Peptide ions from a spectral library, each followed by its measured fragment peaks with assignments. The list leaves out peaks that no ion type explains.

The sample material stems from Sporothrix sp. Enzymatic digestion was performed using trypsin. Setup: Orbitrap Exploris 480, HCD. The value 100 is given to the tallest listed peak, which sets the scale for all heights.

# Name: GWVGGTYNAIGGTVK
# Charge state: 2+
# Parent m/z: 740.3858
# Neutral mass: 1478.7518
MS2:
129.10=34 y1-H2O
130.09=9 y1-NH3
136.08=28 Imm-Y
147.11=17 y1
159.09=12 Imm-W
214.12=6 int(VGG)
216.12=31 a2
229.16=16 y2-NH3
244.11=100 b2
461.27=26 y5
574.36=15 y6
645.40=7 y7
759.45=11 y8
922.50=11 y9
1023.53=6 y10
1080.56=11 y11
1081.57=12 y11 isotope
1120.57=6 y12-NH3
1137.59=38 y12
1236.67=8 y13
1237.67=10 y13 isotope
P(correct): 99%

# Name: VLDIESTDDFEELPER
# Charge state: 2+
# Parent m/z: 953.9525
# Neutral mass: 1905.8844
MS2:
120.08=22 Imm-F
175.12=31 y1
183.15=8 int(LP-CO)
185.17=50 a2
201.12=34 int(LD-CO)
211.15=8 int(LP)
213.16=33 b2
215.14=14 int(IE-CO)
229.12=31 int(LD)
243.13=17 int(IE)
304.16=9 y2
328.19=100 b3
342.20=11 int(LDI)
358.16=22 int(DIE)
401.21=74 y3
413.28=11 a4
441.27=8 b4
471.25=10 int(LDIE)
514.30=33 y4
570.31=10 b5
643.34=19 y5
772.38=18 y6
919.45=36 y7
1034.47=30 y8
1149.51=31 y9
1250.55=42 y10
1337.59=100 y11
1448.62=16 y12-H2O
1466.63=56 y12
1579.71=14 y13
P(correct): 99%

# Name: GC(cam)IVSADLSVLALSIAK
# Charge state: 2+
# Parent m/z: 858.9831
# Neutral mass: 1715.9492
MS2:
129.10=6 y1-H2O
133.04=3 Imm-C(cam)
147.11=5 y1
185.16=9 int(IV-CO)
187.11=4 int(VS)
190.06=9 a2
201.12=3 y2-NH3
213.16=5 int(IV)
218.06=100 b2
218.15=8 y2
300.19=4 int(IVS)
303.15=4 a3
331.14=52 b3
331.23=4 y3
371.23=3 int(IVSA)
387.19=3 int(SADL)
402.22=3 a4
418.27=16 y4
430.21=6 b4
517.24=3 b5
531.35=10 y5
602.39=13 y6
715.47=13 y7
814.54=7 y8
901.57=18 y9
1014.66=10 y10
1129.68=16 y11
1200.72=14 y12
1269.74=3 y13-H2O
1287.75=40 y13
1386.82=20 y14
1499.91=3 y15
P(correct): 99%